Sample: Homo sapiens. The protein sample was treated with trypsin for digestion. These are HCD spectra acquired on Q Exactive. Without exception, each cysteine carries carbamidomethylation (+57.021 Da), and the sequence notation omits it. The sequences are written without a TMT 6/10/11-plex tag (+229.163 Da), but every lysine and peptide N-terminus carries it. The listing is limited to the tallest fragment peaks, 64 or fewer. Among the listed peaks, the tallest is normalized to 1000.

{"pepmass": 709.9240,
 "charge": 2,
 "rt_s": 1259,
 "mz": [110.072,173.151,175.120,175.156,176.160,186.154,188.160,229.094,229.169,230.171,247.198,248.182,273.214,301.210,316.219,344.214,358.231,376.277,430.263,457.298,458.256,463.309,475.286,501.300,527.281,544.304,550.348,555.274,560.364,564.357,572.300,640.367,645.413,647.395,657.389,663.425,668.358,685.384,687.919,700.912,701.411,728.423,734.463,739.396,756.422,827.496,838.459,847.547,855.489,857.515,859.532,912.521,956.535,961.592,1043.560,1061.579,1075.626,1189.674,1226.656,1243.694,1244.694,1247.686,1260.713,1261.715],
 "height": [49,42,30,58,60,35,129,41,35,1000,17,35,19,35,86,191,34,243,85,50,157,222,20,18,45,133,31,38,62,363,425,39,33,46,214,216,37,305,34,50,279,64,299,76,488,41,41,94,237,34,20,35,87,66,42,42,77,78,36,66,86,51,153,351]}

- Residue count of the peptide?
  9 amino acid residues.

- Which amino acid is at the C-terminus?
  Lysine, symbol K.

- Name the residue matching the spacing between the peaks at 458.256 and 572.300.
  The difference is 114.044, which corresponds to asparagine (N), residue mass 114.043.

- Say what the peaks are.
  376.277 is y1+ +K, 463.309 is y2+ +S, 564.357 is y3+ +T, 663.425 is y4+ +V, 734.463 is y5+ +A, 847.547 is y6+ +L, 961.592 is y7+ +N, 1075.626 is y8+ +N, 344.214 is b1+ +N, 458.256 is b2+ +N, 572.300 is b3+ +N, 685.384 is b4+ +L, 756.422 is b5+ +A, 855.489 is b6+ +V, 956.535 is b7+ +T, 645.413 is y4-H2O+, 555.274 is b3-NH3+, 668.358 is b4-NH3+, 739.396 is b5-NH3+, 838.459 is b6-NH3+, 316.219 is a1+, 430.263 is a2+, 544.304 is a3+, 657.389 is a4+, 728.423 is a5+, 827.496 is a6+, 700.912 is precursor-H2O++, 701.411 is precursor-NH3++, 229.094 is int. NN, 230.171 is tag ion

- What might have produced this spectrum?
  NNNLAVTSK
Probability: 0.99

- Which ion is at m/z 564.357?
  m/z 564.357 is due to y3+, that is, the last 3 residues (TSK), charge 1+.

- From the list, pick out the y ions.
  y1, y2, y3, y4, y5, y6, y7 and y8.